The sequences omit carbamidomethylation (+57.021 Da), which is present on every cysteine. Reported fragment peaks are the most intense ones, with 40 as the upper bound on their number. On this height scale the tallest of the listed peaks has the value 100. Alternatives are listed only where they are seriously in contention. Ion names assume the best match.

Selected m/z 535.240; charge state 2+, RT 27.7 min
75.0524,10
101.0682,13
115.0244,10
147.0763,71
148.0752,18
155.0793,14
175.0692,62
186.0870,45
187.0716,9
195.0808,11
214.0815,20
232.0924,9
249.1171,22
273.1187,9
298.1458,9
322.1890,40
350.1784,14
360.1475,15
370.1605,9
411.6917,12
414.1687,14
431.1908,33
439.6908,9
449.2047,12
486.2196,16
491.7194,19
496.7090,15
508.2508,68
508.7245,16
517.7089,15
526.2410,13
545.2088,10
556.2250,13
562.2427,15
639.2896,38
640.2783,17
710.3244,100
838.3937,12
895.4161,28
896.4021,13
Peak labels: 322.19 (y2); 508.25 (y4); 639.29 (y5); 710.32 (y6); 838.39 (y7); 895.42 (y8); 491.72 (y9++); 175.07 (b2); 232.09 (b3); 360.15 (b4); 431.19 (b5); 439.69 (y8-NH3++); 214.08 (b3-H2O); 414.17 (b5-NH3); 545.21 (b6-NH3); 147.08 (a2); 526.24 (parent-H2O++); 186.09 (int(GQ)); 187.07 (int(GE)); 273.12 (int(SGQ))
ID: SSGQAMGEFR (99%)
Monoisotopic mass: 1068.4658 Da; Share of listed intensity explained: 69%; Bond coverage: 7 of 9; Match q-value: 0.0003

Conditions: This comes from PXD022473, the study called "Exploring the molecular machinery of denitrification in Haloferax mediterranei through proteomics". This one is from Haloferax mediterranei ATCC 33500. The study characterises the membrane proteome of the haloarchaeon Haloferax mediterranei grown anaerobically with nitrate (denitrifying conditions). Membranes were solubilised with Triton X-100 into micelles, which were enriched for denitrification enzymes by two anion-exchange chromatography steps, and the crude extract and eluates were analysed by LC-MS/MS. Recorded for this sample: strain: R-4 (ATCC 33500); material: membrane fraction (detergent micelles); genotype: wild type; treatment: anaerobic with 50 mM nitrate (denitrifying); time: 6 days anaerobic incubation; medium: 20% salt water with 0.5% yeast extract; extract: Triton X-100 solubilised membrane proteins; method: reversed-phase peptide LC, positive ESI QTOF, Auto MS/MS. Protein digestion was performed with trypsin. Fragmentation method: CID.